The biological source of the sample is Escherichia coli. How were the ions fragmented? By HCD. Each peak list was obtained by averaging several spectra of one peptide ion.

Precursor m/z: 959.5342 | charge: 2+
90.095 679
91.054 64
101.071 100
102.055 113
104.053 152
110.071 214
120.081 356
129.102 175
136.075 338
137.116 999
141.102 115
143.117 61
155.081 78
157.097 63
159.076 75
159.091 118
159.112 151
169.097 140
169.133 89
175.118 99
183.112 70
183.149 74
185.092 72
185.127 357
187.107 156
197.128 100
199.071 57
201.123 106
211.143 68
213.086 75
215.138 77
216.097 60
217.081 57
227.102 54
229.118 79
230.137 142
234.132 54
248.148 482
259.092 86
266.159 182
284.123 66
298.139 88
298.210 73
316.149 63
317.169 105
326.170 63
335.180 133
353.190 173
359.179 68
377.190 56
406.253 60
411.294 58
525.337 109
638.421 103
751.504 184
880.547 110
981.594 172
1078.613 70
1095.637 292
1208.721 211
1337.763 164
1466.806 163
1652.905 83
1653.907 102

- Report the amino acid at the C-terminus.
  R = arginine.

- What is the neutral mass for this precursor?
  By the relation M = (m/z − 1.00728) × 2, M is 1917.054 Da.

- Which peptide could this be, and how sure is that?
  EK[Label:13C(6)15N(2)]SVEELNTELLNLLR[Label:13C(6)15N(4)]
Reliability: 99%
Lower-ranked matches: none close

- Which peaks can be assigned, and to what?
  248.15 [b2-H2O]; 185.13 [y1]; 1095.64 [y9]; 1208.72 [y10]; 751.50 [y6]; 266.16 [b2]; 353.19 [b3]; 981.59 [y8]; 1337.76 [y11]; 1466.81 [y12]; 335.18 [b3-H2O]; 102.06 [a1]; 880.55 [y7]; 525.34 [y4]; 638.42 [y5]; 1653.91 [y14 isotope]; 298.14 [internal SVE-H2O]; 1652.91 [y14]; 298.21 [y2]; 1078.61 [y9-NH3]; 316.15 [internal SVE]; 411.29 [y3]